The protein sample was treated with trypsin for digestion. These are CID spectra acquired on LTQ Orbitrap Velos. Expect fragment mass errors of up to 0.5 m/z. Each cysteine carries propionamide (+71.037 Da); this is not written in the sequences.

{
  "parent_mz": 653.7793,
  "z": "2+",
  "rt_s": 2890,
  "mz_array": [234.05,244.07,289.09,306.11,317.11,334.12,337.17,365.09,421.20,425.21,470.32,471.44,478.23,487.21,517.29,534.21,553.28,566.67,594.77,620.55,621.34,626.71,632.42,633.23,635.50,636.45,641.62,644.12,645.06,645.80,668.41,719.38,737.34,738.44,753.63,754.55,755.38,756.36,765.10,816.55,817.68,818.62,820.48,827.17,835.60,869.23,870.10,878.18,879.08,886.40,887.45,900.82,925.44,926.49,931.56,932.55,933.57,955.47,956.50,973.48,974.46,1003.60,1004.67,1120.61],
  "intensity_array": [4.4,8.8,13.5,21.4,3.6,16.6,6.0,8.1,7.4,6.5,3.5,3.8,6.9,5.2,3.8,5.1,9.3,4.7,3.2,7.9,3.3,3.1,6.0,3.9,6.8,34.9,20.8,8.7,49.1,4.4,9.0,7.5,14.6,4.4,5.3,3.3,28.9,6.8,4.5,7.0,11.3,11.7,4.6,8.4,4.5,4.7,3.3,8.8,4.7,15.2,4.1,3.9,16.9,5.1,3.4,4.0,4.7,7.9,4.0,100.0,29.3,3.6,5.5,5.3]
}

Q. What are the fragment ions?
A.
a2: 306.11
b2: 334.12
b3: 421.20
y3: 425.21
y8++: 487.21
b4-H2O: 534.21
y4: 553.28
precursor-H2O++: 645.06
y5: 668.41
y6-H2O: 737.34
y6-H2O isotope: 738.44
y6: 755.38
y6 isotope: 756.36
y7: 886.40
y7 isotope: 887.45
y8-H2O: 955.47
y8: 973.48
y8 isotope: 974.46
y9: 1120.61

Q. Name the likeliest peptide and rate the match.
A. WFSMSDQSYR [secure, 99%]